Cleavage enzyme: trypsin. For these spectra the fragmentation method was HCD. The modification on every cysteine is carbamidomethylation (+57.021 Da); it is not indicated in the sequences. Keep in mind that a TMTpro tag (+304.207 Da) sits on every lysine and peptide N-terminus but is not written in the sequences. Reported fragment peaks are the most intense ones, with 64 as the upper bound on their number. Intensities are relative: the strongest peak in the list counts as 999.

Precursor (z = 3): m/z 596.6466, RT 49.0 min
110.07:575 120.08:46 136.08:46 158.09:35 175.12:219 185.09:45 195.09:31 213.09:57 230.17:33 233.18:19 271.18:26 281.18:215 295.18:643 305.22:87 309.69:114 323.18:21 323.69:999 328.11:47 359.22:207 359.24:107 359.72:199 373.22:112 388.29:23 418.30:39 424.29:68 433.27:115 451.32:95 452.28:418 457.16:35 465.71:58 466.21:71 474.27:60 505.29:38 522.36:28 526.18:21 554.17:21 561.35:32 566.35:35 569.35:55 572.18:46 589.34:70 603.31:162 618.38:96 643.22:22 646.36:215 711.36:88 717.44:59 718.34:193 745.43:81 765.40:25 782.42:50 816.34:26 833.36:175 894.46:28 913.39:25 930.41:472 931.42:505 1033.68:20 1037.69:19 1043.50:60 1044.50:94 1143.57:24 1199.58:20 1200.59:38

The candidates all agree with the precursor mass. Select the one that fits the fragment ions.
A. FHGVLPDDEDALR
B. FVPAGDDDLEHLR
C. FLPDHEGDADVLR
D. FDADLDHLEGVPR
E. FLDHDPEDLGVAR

A
Matches (b and y ions) = 17 for A, 3 for B, 2 for C, 2 for D and 2 for E.

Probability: 99%
Fragment ions:
| m/z | ion |
|---|---|
| 110.07 | imm. H |
| 120.08 | imm. F |
| 158.09 | y1-NH3 |
| 175.12 | y1 |
| 185.09 | PD-CO internal |
| 195.09 | HG internal |
| 213.09 | PD internal |
| 271.18 | y2-NH3 |
| 295.18 | b2++ |
| 305.22 | cleaved tag |
| 323.69 | b3++ |
| 328.11 | PDD internal |
| 359.24 | y3 |
| 373.22 | b4++ |
| 424.29 | a1 |
| 452.28 | b1 |
| 457.16 | PDDE internal |
| 465.71 | y8++ |
| 474.27 | y4 |
| 561.35 | a2 |
| 572.18 | PDDED internal |
| 589.34 | b2 |
| 603.31 | y5 |
| 643.22 | PDDEDA internal |
| 646.36 | b3 |
| 717.44 | a4 |
| 718.34 | y6 |
| 745.43 | b4 |
| 816.34 | y7-NH3 |
| 833.36 | y7 |
| 913.39 | y8-NH3 |
| 930.41 | y8 |
| 931.42 | y8 13C |
| 1043.50 | y9 |
| 1199.58 | y11 |